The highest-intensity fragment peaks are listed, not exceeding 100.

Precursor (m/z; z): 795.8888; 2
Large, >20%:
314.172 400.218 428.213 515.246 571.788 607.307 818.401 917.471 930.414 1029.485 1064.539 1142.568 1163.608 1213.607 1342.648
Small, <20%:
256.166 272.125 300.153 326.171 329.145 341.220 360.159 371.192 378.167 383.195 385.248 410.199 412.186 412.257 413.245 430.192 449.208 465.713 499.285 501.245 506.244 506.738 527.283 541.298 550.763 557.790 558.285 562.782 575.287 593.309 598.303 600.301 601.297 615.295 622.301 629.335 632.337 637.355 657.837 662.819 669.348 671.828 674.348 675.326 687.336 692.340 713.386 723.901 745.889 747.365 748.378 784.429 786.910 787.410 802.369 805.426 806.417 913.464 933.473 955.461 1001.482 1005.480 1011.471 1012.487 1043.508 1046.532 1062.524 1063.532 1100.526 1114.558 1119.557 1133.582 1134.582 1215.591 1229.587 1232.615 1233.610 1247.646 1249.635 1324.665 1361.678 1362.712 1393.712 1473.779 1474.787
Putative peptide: AGDSVKEDQVLAEVM (99%)
Modified residues: none | Formula: C66H111N17O26S | Calculated monoisotopic mass: 1589.7607 Da | Error: +1.5 ppm | Share of listed intensity explained: 45% | Bonds covered: 10 of 14 | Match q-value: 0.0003 | Species: Myxococcus xanthus | Neutral mass: 1589.763 Da | Termini: one end was not made by the enzyme
Peak labels: y3 at 378.17 | y4 at 449.21 | y12++ at 674.35 | b5 at 430.19 | b6 at 558.29 | b7 at 687.34 | b8 at 802.37 | b9 at 930.41 | b9++ at 465.71 | b10 at 1029.49 | b10++ at 515.25 | b11 at 1142.57 | b11++ at 571.79 | b12 at 1213.61 | b12++ at 607.31 | b13 at 1342.65 | b13++ at 671.83 | y3-H2O at 360.16 | b5-H2O at 412.19 | b10-H2O at 1011.47 | b10-H2O++ at 506.24 | b10-NH3++ at 506.74 | b11-H2O++ at 562.78 | b12-H2O++ at 598.30 | b13-H2O++ at 662.82 | internal AEV at 300.15 | internal LAE at 314.17 | internal QVL at 341.22 | internal QVLA at 412.26

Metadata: The sample material stems from Myxococcus xanthus DK 1622. Sample conditions: strain: DK1622 background; material: cells. Cleavage enzyme: trypsin. Instrument and fragmentation method: Orbitrap Exploris 480, HCD.